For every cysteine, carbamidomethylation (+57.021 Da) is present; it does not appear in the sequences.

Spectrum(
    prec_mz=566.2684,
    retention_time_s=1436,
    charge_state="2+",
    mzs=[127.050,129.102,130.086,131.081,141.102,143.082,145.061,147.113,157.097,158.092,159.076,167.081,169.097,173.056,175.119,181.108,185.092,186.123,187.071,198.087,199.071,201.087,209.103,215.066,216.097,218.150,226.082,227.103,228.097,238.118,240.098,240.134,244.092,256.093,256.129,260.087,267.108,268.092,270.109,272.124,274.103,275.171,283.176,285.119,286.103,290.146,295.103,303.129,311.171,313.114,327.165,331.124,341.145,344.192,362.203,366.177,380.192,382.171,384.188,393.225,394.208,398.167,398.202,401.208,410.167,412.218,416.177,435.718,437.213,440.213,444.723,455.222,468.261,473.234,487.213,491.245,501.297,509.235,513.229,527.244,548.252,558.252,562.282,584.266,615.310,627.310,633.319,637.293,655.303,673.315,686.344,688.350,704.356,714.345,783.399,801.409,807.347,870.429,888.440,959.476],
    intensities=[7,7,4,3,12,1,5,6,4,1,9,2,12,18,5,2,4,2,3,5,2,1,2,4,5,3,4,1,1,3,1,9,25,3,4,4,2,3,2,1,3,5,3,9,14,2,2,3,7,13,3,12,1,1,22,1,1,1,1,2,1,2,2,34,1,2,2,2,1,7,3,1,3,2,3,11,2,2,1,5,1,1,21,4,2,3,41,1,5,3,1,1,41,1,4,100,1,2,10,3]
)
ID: GDASPAAAESGAK
Confidence in the match: 99%
Mods: none
Theoretical neutral mass: 1130.5204 Da
Bonds covered: 11 of 12
Protein's organism: Homo sapiens
Order taken from the database: G1-D2
Ion assignments: 147.113: y1+; 218.150: y2+; 275.171: y3+; 362.203: y4+; 491.245: y5+; 562.282: y6+; 633.319: y7+; 704.356: y8+; 801.409: y9+; 401.208: y9++; 888.440: y10+; 444.723: y10++; 959.476: y11+; 173.056: b2+; 244.092: b3+; 331.124: b4+; 129.102: y1-H2O+; 130.086: y1-NH3+; 344.192: y4-H2O+; 473.234: y5-H2O+; 615.310: y7-H2O+; 686.344: y8-H2O+; 783.399: y9-H2O+; 870.429: y10-H2O+; 435.718: y10-H2O++; 226.082: b3-H2O+; 313.114: b4-H2O+; 410.167: b5-H2O+; 145.061: a2+; 216.097: a3+; 303.129: a4+; 131.081: int(AS-CO); 141.102: int(PA-CO); 143.082: int(AA); 157.097: int(SP-CO); 159.076: int(AS); 167.081: int(SP-H2O); 169.097: int(PA); 185.092: int(SP); 187.071: int(DA); 201.087: int(AE); 238.118: int(ASP-H2O); 240.134: int(PAA); 256.093: int(DAS-H2O); 256.129: int(ASP); 272.124: int(AAE); 274.103: int(DAS); 311.171: int(PAAA); 327.165: int(ASPA); 440.213: int(PAAAE); 527.244: int(PAAAES)

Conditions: Source species: Homo sapiens. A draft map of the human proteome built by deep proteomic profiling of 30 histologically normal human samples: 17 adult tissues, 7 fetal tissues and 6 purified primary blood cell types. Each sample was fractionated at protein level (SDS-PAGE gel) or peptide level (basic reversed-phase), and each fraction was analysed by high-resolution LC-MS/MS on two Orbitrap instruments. Recorded for this sample: clinical group: histologically normal; time: fetal; material: brain; extract: basic reversed-phase peptide fractionation; method: basic reversed-phase fractionation, LTQ Orbitrap Elite; fraction: 18. The spectra were recorded with HCD fragmentation.